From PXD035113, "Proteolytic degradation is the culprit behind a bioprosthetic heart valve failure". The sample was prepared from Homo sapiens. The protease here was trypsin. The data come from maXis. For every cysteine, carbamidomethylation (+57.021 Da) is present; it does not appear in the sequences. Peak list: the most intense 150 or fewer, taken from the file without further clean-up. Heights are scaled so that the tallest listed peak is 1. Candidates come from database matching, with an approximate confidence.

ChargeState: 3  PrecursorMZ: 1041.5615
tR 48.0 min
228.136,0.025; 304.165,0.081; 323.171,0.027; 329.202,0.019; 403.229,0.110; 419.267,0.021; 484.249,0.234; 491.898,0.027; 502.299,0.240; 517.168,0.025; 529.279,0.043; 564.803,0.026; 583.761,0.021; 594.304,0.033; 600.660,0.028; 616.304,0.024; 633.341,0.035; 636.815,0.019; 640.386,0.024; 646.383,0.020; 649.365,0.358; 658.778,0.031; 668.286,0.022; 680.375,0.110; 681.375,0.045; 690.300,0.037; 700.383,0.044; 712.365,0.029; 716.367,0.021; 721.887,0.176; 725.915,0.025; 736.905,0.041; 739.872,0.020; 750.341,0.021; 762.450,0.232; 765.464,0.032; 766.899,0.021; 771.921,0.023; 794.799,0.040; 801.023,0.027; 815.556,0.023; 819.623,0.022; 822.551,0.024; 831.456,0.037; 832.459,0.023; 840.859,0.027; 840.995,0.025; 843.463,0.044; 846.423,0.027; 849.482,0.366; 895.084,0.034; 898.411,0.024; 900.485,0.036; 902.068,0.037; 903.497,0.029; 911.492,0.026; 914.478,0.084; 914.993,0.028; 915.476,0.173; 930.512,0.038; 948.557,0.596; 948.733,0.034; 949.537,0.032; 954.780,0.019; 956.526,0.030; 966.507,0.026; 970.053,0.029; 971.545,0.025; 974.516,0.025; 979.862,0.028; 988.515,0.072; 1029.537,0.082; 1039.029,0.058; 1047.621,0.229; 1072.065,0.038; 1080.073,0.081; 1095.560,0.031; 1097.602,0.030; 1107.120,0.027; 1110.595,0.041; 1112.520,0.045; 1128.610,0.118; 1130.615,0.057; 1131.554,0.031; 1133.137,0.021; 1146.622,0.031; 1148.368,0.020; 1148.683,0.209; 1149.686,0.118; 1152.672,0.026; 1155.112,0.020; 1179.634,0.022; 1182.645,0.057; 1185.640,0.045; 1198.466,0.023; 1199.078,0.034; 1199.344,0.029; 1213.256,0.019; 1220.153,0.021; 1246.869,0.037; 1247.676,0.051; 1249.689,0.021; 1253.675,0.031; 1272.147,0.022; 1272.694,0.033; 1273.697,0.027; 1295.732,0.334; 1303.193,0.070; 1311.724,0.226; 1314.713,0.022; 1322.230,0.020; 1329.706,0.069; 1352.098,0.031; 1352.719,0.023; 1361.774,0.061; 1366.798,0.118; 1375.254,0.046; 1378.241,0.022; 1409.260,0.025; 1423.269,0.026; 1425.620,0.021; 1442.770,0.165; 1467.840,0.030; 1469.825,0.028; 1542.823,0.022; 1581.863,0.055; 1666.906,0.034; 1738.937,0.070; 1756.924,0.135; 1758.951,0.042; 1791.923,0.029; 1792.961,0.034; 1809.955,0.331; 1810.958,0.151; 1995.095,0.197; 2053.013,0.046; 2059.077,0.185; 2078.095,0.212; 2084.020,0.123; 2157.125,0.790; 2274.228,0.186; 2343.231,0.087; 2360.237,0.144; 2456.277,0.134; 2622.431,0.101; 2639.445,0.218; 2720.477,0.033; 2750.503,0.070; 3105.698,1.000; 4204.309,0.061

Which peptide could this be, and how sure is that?
* AGVQQPVYATIGSGIVNTAFTVVSLFVVER [0.90]

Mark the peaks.
2157.125 b22-H2O | 948.557 y8 | 849.482 y7 | 649.365 y5 | 1295.732 y11 | 1809.955 b19-H2O | 502.299 y4 | 484.249 b5 | 762.450 y6 | 1047.621 y9 | 1311.724 y25-NH3^2 | 2639.445 y25 | 1148.683 y10 | 1995.095 y19 | 2274.228 b23 | 2059.077 b21-NH3 | 1442.770 b15 | 1810.958 b19-H2O iso1 | 1756.924 b18 | 2456.277 b25-H2O | 1366.798 y12 | 1128.610 b11 | 1149.686 y10 iso1 | 403.229 y3 | 680.375 b7 | 2622.431 y25-NH3 | 2343.231 b24-H2O | 914.478 b9 | 304.165 y2 | 1738.937 b18-H2O | 2750.503 y26-NH3 | 1329.706 b14 | 1581.863 y14 | 1375.254 y26-H2O^2 | 681.375 b7 iso1 | 1185.640 b12 | 1110.595 b11-H2O | 831.456 y7-H2O | 2720.477 b27 | 1467.840 y13 | 725.915 y13-NH3^2 | 228.136 b3 | 832.459 y7-H2O iso1

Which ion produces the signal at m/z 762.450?
Ion y6 is the peak at m/z 762.450: the last 6 residues (LFVVER), charge 1+.

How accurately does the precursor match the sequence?
Theory gives m/z 1041.5677; the error is then -5.9 ppm.

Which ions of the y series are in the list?
y2, y3, y4, y5, y6, y7, y8, y9, y10, y11, y12, y13, y14, y19 and y25.

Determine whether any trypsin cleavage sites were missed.
None were missed.